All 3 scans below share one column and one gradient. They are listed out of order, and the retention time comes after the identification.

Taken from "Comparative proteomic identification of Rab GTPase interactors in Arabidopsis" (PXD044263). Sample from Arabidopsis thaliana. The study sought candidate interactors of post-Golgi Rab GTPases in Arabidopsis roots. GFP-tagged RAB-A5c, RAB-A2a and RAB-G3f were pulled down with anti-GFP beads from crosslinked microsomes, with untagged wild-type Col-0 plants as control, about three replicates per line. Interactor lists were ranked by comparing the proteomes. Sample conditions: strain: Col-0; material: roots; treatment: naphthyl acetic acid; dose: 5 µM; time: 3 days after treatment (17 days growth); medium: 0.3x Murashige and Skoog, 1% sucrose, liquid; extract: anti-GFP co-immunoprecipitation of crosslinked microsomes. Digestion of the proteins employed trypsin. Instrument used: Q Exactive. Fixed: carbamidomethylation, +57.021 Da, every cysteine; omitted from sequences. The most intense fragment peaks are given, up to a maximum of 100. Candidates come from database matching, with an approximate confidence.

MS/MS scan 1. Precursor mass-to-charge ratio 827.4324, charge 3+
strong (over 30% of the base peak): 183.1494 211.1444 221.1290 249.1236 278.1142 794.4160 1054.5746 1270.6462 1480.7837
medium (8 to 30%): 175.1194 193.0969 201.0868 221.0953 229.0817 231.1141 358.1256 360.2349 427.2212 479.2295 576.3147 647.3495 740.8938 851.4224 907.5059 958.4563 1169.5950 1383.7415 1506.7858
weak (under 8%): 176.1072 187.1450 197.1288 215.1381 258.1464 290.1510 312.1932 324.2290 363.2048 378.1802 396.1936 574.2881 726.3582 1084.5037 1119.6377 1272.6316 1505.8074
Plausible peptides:
  TFFTIGYGLPLTDFLFASEGKR [0.99]
Fragment ions:
- 1480.7837: y13
- 221.1290: a2
- 249.1236: b2
- 794.4160: y7
- 1270.6462: y11
- 183.1494: internal-LP-CO
- 211.1444: internal-LP
- 278.1142: internal-GYG
- 1054.5746: y9
- 907.5059: y8
- 647.3495: y6
- 175.1194: y1
- 1169.5950: y10
- 740.8938: y13(2+)
- 576.3147: y5
- 479.2295: b4-H2O
- 427.2212: internal-PLTD
- 360.2349: y3
- 1383.7415: y12
- 231.1141: b2-H2O
- 187.1450: internal-TI-CO
- 197.1288: internal-TI-H2O
- 312.1932: internal-PLT
- 396.1936: b3
- 378.1802: b3-H2O
- 215.1381: internal-TI
- 324.2290: internal-LPL
- 574.2881: internal-PLTDF
tR = 97.5 min

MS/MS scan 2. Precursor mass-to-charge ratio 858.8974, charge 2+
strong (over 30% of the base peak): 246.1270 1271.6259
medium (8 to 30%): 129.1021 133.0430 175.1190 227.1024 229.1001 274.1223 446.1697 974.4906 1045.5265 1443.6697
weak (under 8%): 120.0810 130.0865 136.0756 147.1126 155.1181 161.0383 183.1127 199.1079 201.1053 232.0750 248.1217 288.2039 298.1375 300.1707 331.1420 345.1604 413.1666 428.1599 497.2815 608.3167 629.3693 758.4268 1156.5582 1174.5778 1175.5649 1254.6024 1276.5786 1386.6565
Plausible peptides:
  CIGDPEADTENQVLR [0.99]
Fragment ions:
- 246.1270: a2
- 1271.6259: y11
- 1443.6697: y13
- 1045.5265: y9
- 274.1223: b2
- 175.1190: y1
- 974.4906: y8
- 133.0430: a1
- 446.1697: b4
- 227.1024: internal-PE
- 331.1420: b3
- 1174.5778: y10
- 629.3693: y5
- 413.1666: internal-DPEA
- 199.1079: internal-PE-CO
- 758.4268: y6
- 1254.6024: y11-NH3
- 298.1375: internal-PEA
- 1386.6565: y12
- 428.1599: b4-H2O
- 1156.5582: y10-H2O
- 288.2039: y2
tR = 45.8 min

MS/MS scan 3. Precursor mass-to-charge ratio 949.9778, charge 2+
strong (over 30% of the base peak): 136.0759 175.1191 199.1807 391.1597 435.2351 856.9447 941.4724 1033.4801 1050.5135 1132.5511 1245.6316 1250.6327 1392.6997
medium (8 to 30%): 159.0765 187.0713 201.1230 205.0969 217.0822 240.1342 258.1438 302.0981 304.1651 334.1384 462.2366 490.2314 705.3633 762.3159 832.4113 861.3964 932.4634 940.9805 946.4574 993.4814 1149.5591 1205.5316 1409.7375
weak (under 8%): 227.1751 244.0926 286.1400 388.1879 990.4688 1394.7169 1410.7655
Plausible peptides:
  GEFGVFLVSNGSNRPYR [0.99]
Fragment ions:
- 1033.4801: b10-NH3
- 175.1191: y1
- 1132.5511: y10-NH3
- 435.2351: y3
- 391.1597: b4
- 1392.6997: y12-NH3
- 941.4724: p-NH3(2+)
- 136.0759: Y immonium
- 856.9447: y15(2+)
- 1245.6316: y11-NH3
- 1050.5135: b10
- 462.2366: a5
- 304.1651: internal-FGV
- 187.0713: b2
- 490.2314: b5
- 940.9805: p-H2O(2+)
- 705.3633: y12(2+)
- 205.0969: internal-FG
- 159.0765: a2
- 334.1384: b3
- 946.4574: y8-NH3
- 832.4113: y7-NH3
- 1149.5591: y10
- 1409.7375: y12
tR = 57.6 min